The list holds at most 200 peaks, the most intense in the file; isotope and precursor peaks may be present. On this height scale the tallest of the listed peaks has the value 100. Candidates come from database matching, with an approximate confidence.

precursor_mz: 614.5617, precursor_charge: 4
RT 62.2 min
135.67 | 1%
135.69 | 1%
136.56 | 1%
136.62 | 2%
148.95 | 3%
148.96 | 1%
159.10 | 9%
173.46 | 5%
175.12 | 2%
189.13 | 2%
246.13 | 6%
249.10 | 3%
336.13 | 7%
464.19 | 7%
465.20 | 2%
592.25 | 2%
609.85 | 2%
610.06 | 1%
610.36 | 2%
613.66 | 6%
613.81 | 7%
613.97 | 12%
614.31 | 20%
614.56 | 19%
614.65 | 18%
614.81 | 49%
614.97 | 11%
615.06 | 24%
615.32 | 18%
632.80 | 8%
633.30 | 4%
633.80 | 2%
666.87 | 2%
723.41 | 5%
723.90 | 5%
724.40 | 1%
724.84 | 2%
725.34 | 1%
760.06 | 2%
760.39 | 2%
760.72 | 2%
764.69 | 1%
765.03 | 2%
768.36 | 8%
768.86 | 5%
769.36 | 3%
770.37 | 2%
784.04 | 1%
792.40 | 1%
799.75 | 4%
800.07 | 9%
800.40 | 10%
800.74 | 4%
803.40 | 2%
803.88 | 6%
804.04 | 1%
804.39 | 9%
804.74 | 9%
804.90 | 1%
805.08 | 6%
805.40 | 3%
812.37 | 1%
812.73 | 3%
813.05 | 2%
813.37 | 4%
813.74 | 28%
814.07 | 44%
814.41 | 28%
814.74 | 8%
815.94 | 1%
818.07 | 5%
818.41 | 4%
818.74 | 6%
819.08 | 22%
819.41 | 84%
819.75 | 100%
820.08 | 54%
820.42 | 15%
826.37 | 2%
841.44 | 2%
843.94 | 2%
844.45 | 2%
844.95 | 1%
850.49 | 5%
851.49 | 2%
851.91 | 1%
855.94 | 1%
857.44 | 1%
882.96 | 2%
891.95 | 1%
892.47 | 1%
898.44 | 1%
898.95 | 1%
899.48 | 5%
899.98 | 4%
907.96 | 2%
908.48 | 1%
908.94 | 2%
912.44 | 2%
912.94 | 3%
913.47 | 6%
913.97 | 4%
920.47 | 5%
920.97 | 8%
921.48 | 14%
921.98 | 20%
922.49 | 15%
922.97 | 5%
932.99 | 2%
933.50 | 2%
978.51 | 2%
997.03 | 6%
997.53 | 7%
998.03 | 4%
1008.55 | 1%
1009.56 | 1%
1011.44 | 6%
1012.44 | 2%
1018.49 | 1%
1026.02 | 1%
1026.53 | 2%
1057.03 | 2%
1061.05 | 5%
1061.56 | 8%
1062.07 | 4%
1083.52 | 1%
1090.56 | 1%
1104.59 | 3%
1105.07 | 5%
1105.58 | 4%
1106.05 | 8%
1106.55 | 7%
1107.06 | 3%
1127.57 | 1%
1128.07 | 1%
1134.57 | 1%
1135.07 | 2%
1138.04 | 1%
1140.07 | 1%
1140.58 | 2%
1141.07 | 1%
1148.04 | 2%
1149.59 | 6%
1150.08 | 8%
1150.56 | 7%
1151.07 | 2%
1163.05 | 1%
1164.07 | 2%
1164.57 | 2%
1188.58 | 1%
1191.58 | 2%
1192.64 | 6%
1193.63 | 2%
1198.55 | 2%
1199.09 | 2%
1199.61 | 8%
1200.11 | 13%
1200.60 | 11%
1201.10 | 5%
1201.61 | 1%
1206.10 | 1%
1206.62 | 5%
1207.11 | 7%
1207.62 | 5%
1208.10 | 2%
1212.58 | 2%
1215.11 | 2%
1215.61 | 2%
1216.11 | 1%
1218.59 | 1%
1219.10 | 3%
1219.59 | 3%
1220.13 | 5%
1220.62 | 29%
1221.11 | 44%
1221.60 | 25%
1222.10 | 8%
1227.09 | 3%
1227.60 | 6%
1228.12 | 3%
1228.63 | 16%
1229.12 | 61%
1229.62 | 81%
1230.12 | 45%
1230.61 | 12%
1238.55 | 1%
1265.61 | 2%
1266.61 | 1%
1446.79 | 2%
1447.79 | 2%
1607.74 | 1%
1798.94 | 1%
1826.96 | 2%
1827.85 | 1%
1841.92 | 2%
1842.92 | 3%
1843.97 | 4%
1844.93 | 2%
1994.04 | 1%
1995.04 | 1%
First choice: AC(cam)SQQHPGQRPSPSALPTPPVSR (very strong)
Precursor error: -0.4 ppm | Matched intensity: 20% | Bond coverage: 13 of 22 | From protein: Muscular LMNA-interacting protein (Mlip, Q5FW52) | Position in protein: 600-622 | Protein's organism: Mus musculus | Measured neutral mass: 2454.218 Da
Ions assigned: 175.12 y1; 159.10 z1; 246.13 z2; 850.49 z8; 1008.55 z10; 1192.64 z12; 723.41 z14²⁺; 932.99 z18²⁺; 997.03 z19²⁺; 1061.05 z20²⁺; 1104.59 z21²⁺; 249.10 c2; 336.13 c3; 464.19 c4; 592.25 c5; 826.37 c7; 1011.44 c9; 632.80 c11²⁺; 724.84 c13²⁺; 768.36 c14²⁺; 908.94 c17²⁺; 1106.05 c21²⁺; 1149.59 c22²⁺; 614.56 prec⁴⁺; 819.08 prec³⁺; 1228.12 prec²⁺; 465.20 c4 iso1; 614.81 prec⁴⁺ iso1; 615.06 prec⁴⁺ iso2; 615.32 prec⁴⁺ iso3; 633.30 c11²⁺ iso1; 633.80 c11²⁺ iso2; 723.90 z14²⁺ iso1; 725.34 c13²⁺ iso1; 768.86 c14²⁺ iso1; 769.36 c14²⁺ iso2; 933.50 z18²⁺ iso1; 997.53 z19²⁺ iso1; 998.03 z19²⁺ iso2; 1009.56 z10 iso1; 1012.44 c9 iso1; 1061.56 z20²⁺ iso1; 1106.55 c21²⁺ iso1; 1107.06 c21²⁺ iso2; 1193.63 z12 iso1

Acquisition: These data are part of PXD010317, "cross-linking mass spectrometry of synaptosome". Sample source (organism): Mus musculus. Recorded for this sample: run type: fraction series; strain: C57BL/6; material: hippocampus; extract: synaptosome fraction; treatment: DSSO cross-linking; fraction: SCX fraction 17. Digestion protease: trypsin. The spectra come from LTQ Orbitrap Elite, and fragmentation was by ETD.